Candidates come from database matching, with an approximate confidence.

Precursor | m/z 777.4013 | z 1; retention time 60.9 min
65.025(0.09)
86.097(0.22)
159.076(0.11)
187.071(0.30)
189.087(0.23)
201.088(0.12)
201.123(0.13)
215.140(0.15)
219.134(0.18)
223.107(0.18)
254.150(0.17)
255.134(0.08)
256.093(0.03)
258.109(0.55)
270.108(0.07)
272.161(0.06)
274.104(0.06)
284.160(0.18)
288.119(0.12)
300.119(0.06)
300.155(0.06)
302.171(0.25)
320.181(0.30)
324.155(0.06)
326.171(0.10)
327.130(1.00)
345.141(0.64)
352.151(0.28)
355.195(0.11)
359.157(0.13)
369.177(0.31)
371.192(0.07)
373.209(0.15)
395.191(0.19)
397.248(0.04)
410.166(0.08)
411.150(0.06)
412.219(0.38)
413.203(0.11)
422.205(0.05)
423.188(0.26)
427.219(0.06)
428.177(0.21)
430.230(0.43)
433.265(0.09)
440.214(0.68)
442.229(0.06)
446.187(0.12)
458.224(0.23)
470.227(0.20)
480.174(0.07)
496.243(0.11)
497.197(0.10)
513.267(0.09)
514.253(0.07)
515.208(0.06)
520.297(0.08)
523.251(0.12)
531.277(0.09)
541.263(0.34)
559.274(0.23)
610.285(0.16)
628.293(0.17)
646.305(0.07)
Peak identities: 86.097 imm. L/I; 159.076 a2; 187.071 b2; 189.087 int(TS); 201.088 int(EA); 201.123 y2-H2O; 215.140 int(IT); 219.134 y2; 254.150 int(ASI-H2O); 258.109 b3; 270.108 int(EAS-H2O); 272.161 int(ASI); 288.119 int(EAS); 302.171 y3-H2O; 320.181 y3; 327.130 b4-H2O; 345.141 b4; 373.209 int(ASIT); 430.230 a5; 433.265 y4; 440.214 b5-H2O; 458.224 b5; 520.297 y5; 531.277 a6; 541.263 b6-H2O; 559.274 b6; 628.293 b7-H2O; 646.305 b7
Proposed sequence: GEASITSL - 99%
Intensity explained: 62%; Cleavages seen: 6 of 7; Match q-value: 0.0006; Source protein: Transmembrane protein 209 (TMEM209, Q96SK2); Location: 373-380; Organism: Homo sapiens; Measured neutral mass: 776.394 Da; Residues the ladder does not order: G1-E2

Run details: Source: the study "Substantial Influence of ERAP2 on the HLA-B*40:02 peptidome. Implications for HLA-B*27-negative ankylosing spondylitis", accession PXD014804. The sample originates from Homo sapiens. Data were acquired on peptides that had not been treated with a protease. Data were collected with HCD fragmentation on Q Exactive.